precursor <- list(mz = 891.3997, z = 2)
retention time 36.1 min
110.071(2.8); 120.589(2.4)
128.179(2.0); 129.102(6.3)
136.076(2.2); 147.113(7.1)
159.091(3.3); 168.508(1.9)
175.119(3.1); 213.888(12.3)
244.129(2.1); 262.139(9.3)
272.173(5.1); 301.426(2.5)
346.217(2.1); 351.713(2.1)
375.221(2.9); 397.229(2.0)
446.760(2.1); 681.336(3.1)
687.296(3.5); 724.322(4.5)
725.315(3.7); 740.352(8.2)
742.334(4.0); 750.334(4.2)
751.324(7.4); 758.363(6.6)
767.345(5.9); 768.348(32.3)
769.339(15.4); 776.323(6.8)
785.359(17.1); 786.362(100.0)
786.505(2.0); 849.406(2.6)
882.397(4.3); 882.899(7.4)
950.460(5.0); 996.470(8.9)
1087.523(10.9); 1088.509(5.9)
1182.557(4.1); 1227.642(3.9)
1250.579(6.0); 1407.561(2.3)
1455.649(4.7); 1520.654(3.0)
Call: SGSNWYHTC(cam)GGSLIDK
Estimated probability: 0.90
Also possible: none found
Theoretical neutral mass: 1780.7839 Da; Bonds covered: 7 of 15; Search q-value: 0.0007; Protein's organism: Danio rerio; Neutral mass: 1780.785 Da; Order taken from the database: S1-W5, C9-L13
Peak identities:
147.113	y1
262.139	y2
375.221	y3
849.406	y8
950.460	y9
1087.523	y10
1250.579	y11
1407.561	b13
1520.654	b14
129.102	y1-18
244.129	y2-18
767.345	y13-17^2
882.397	p-18^2
110.071	Imm-H
136.076	Imm-Y
159.091	Imm-W
882.899	p-18^2 13C

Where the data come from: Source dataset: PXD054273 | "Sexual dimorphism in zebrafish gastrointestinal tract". The biological material was derived from Danio rerio. Experimental condition: material: gastrointestinal tract. Proteins were proteolysed with trypsin. Spectra were acquired by HCD fragmentation; the instrument was Q Exactive HF.